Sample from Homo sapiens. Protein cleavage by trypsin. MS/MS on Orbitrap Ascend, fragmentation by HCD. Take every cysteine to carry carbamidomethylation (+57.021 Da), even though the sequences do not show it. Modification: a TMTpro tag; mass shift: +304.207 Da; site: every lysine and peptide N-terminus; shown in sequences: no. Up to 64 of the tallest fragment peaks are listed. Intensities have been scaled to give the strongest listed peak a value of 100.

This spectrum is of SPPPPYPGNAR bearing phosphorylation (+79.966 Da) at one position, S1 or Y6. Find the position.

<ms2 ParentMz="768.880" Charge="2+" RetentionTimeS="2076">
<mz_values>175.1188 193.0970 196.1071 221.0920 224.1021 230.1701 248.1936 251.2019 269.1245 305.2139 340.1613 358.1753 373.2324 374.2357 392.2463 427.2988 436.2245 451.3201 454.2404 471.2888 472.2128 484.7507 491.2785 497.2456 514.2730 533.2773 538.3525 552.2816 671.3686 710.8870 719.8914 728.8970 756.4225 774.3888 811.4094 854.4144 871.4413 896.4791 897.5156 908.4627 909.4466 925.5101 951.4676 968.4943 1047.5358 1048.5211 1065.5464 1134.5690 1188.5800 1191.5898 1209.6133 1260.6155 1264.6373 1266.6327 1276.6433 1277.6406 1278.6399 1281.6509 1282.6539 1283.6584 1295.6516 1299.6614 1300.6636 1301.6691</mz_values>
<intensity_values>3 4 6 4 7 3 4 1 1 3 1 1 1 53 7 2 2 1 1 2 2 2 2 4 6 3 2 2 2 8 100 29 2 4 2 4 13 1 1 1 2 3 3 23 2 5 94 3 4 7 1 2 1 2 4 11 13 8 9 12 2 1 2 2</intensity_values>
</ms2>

Site assignment: S1 (S[+79.9663]PPPPYPGNAR). The observation of y8 at 871.4413, y9 at 968.4943 and y10 at 1065.5464 is consistent with S1 and inconsistent with Y6.

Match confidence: 99%
Assigned peaks: 175.1188 = y1, 514.2730 = y5, 774.3888 = y7, 871.4413 = y8, 436.2245 = y8^2, 968.4943 = y9, 484.7507 = y9^2, 1065.5464 = y10, 533.2773 = y10^2, 472.2128 = b1, 497.2456 = y5-NH3, 854.4144 = y8-NH3, 951.4676 = y9-NH3, 1048.5211 = y10-NH3, 471.2888 = b2-H3PO4, 925.5101 = b6-H3PO4, 719.8914 = precursor-H3PO4^2, 269.1245 = int PGN, 340.1613 = int PGNA, 358.1753 = int PPY, 552.2816 = int PPPPY, 305.2139 = intact tag